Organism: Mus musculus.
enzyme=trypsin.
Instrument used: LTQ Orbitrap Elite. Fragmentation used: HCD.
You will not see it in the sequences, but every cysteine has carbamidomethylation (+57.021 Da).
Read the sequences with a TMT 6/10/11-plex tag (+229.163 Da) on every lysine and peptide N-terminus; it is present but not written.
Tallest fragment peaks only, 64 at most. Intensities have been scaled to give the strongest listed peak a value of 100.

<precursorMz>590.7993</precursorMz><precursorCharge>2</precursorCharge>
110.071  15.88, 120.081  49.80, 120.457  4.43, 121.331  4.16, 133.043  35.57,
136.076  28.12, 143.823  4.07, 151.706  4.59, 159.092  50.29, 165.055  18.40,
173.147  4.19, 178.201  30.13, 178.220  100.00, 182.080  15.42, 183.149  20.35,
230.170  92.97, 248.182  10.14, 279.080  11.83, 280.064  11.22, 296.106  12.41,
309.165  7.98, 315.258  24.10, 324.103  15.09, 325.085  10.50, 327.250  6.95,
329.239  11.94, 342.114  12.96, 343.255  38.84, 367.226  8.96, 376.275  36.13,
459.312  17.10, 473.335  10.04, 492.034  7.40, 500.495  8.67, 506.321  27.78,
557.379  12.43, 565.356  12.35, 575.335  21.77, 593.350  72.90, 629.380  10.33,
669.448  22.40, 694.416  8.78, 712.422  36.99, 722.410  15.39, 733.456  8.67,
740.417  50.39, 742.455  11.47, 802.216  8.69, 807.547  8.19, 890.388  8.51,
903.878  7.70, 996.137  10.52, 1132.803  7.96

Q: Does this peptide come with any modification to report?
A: No, none to report.

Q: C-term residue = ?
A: Tyrosine, symbol Y.

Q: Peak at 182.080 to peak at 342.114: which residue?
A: The residue mass of cysteine (C) with carbamidomethylation is 160.031, which matches the gap of 160.034.

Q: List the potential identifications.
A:
- LYSFVCY (confidence 99%)

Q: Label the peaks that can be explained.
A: 120.081 -> F immonium | 133.043 -> C(cam) immonium | 136.076 -> Y immonium | 182.080 -> y1 | 230.170 -> cleaved tag | 315.258 -> a1 | 324.103 -> y2-H2O | 342.114 -> y2 | 343.255 -> b1 | 506.321 -> b2 | 565.356 -> a3 | 575.335 -> b3-H2O | 593.350 -> b3 | 712.422 -> a4 | 722.410 -> b4-H2O | 740.417 -> b4